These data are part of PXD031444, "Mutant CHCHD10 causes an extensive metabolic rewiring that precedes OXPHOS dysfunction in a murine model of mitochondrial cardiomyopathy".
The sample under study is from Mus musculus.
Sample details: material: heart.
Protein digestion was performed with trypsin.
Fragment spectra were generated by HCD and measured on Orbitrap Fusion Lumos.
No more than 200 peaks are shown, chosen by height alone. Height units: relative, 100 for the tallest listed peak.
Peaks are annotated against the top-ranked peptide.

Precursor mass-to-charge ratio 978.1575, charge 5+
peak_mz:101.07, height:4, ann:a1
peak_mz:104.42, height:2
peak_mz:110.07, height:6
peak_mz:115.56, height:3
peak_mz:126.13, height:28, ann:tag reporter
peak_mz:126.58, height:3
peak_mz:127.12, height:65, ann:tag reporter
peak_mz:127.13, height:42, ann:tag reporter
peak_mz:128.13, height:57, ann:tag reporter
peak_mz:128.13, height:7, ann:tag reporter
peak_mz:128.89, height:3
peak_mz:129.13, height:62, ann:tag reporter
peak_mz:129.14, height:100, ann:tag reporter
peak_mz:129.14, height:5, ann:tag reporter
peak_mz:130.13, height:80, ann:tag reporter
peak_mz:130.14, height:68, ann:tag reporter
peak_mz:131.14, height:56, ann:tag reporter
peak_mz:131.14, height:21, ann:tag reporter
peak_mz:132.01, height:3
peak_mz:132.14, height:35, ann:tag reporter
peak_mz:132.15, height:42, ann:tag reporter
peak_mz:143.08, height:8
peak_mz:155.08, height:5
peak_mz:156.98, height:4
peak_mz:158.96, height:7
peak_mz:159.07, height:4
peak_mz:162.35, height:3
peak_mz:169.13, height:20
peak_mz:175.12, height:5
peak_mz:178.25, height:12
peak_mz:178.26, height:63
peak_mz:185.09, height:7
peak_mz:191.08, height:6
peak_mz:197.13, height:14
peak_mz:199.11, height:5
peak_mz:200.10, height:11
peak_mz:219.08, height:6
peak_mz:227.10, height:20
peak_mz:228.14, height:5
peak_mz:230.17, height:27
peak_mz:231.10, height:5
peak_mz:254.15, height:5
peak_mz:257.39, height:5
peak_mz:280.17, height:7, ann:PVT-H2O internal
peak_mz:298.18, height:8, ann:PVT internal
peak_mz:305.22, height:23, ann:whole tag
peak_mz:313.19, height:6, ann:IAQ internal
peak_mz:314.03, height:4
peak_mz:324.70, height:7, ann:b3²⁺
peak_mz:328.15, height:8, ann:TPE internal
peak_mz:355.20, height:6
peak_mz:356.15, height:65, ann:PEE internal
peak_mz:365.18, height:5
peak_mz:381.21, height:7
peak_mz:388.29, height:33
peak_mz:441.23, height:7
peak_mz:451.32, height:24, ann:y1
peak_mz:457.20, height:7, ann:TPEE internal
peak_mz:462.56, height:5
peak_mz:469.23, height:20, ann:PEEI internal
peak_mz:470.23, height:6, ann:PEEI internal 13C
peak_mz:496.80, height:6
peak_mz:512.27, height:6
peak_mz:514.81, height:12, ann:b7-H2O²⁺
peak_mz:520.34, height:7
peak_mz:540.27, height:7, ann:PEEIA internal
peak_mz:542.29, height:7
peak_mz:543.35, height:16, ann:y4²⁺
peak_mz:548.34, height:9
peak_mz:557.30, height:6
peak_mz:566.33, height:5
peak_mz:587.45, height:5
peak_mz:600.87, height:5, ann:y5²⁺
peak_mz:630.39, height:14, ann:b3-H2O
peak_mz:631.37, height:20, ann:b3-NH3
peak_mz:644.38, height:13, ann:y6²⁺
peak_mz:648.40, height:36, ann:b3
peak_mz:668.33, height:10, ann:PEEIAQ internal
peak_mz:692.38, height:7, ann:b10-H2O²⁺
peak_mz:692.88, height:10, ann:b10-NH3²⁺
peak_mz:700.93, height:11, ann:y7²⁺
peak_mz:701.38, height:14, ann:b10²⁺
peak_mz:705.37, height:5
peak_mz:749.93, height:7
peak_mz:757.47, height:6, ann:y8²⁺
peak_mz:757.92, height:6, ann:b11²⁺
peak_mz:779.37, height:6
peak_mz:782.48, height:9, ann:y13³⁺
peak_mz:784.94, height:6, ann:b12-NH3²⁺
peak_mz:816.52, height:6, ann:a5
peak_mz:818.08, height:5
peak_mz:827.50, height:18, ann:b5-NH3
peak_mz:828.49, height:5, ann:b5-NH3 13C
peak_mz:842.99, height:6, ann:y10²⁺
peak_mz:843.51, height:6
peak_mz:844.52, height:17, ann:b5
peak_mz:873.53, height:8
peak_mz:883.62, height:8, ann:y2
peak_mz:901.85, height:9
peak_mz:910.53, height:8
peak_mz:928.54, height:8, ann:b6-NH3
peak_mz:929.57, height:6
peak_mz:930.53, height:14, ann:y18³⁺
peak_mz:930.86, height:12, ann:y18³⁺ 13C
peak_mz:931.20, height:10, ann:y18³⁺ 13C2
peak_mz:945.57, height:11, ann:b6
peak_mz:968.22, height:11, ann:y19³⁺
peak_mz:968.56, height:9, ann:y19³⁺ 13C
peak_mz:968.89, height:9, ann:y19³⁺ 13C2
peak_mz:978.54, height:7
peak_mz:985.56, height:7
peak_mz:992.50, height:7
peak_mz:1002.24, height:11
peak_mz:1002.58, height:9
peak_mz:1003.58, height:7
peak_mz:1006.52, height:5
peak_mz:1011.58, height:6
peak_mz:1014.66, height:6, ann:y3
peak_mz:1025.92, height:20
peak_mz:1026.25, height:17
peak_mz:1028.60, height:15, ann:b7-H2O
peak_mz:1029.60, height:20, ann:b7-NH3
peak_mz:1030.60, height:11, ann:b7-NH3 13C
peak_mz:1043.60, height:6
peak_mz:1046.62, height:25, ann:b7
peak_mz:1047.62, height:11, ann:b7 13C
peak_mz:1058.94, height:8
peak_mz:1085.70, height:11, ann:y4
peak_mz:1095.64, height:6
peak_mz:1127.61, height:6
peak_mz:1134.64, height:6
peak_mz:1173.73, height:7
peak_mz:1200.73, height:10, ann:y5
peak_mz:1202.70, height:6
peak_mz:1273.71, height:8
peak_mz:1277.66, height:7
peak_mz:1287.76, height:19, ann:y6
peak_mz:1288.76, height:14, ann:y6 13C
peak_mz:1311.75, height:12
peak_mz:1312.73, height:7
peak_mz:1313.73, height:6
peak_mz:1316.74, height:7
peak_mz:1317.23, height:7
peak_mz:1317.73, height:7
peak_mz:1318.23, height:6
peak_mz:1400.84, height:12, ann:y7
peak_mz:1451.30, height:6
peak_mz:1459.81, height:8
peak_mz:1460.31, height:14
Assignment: QSK(tmtpro)PVTTPEEIAQVATISANGDK(tmtpro)DIGNIISDAMK(tmtpro)K(tmtpro) [almost certain, 99%]
Modifications: a TMTpro tag on K3, a TMTpro tag on K23, a TMTpro tag on K34 and a TMTpro tag on K35; Formula: C188[13C]28H365N47[15N]8O68S; Monoisotopic mass: 4885.7217 Da; Error: +6.0 ppm; Protein match: 60 kDa heat shock protein, mitochondrial (Hspd1, P63038); Measured neutral mass: 4885.751 Da